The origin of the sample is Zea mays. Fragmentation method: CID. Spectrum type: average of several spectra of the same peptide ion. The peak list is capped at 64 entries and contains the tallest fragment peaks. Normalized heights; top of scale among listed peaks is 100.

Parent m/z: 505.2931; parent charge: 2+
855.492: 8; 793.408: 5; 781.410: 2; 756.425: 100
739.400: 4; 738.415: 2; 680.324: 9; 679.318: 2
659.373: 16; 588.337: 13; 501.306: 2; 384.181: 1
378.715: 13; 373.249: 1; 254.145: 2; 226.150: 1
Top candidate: GPVPASQVVR
Assignment confidence: 99%
Lower-ranked matches: none in contention
Modifications: none
Molecular formula: C44H76N14O13
Theoretical neutral mass: 1008.5716 Da
Intensity explained: 90%
Backbone bonds with an ion: 6 of 9
Matched peaks:
226.150 a3
254.145 b3
373.249 y3
378.715 y7^2
384.181 int. PASQ
501.306 y4
588.337 y5
659.373 y6
738.415 y7-H2O
739.400 y7-NH3
756.425 y7
855.492 y8